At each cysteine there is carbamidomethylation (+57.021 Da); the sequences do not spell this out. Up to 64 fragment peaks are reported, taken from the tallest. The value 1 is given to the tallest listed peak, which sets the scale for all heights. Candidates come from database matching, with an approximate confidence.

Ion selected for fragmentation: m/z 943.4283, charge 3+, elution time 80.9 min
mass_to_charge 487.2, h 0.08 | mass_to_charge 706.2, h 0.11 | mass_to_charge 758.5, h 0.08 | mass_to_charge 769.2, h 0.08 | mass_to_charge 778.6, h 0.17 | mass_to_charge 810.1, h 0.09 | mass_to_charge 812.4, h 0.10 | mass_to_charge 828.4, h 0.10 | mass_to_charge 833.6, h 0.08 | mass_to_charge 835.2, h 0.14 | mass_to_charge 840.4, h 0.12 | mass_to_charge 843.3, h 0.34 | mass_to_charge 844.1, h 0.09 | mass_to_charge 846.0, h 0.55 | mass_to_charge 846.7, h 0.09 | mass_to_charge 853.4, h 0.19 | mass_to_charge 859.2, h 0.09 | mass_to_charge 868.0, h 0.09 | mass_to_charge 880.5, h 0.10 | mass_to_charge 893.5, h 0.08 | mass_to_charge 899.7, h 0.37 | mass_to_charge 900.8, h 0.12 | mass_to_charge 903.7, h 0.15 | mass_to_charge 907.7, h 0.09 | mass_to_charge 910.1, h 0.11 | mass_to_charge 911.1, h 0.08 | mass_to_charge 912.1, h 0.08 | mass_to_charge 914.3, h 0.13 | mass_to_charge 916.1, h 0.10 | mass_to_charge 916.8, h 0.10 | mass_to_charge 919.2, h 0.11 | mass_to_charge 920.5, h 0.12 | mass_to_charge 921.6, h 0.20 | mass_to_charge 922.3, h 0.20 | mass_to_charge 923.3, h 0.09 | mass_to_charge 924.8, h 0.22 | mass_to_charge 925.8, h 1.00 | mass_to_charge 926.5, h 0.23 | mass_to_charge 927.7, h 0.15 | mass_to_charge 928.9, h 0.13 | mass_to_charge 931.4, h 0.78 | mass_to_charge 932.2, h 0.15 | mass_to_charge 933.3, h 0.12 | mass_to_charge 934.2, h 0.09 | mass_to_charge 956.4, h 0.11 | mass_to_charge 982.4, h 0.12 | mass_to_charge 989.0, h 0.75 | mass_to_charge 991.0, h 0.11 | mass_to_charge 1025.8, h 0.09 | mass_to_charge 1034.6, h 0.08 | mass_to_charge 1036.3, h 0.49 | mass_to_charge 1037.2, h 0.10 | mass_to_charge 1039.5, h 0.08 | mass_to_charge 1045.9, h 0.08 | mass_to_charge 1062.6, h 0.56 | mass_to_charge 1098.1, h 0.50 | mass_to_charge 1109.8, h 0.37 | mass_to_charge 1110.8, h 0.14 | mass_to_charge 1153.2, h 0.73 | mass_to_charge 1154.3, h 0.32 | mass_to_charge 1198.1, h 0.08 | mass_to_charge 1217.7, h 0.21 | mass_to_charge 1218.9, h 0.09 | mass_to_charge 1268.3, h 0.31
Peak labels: 758.5 y6, 843.3 y14²⁺, 899.7 y15²⁺ +L, 956.4 y16²⁺ +L, 1109.8 y18²⁺ +M(ox)C, 853.4 y7-H2O, 1036.3 b17²⁺ or y17²⁺
Plausible peptides:
1) EYTESM(ox)CLLEN(deam)ELEAQLGEFHLR | low, 45%
2) EYTESM(ox)CLLENELEAQLGEFHLR picked at isotope +1 | very low, 20%
3) EYTESM(ox)CLLENELEAQ(deam)LGEFHLR | very low, 15%
From protein: Rho family-interacting cell polarization regulator 1 (Ripor1, Q68FE6) | Location: 186-208

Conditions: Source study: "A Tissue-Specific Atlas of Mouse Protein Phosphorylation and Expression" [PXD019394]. This sample is of Mus musculus origin. Conditions of this sample: run type: fraction series; material: brain; extract: whole proteome, in-gel tryptic digest; fraction: 4. The protease used was trypsin. Acquired on LTQ Orbitrap with CID. Expect fragment mass errors of up to 0.5 m/z.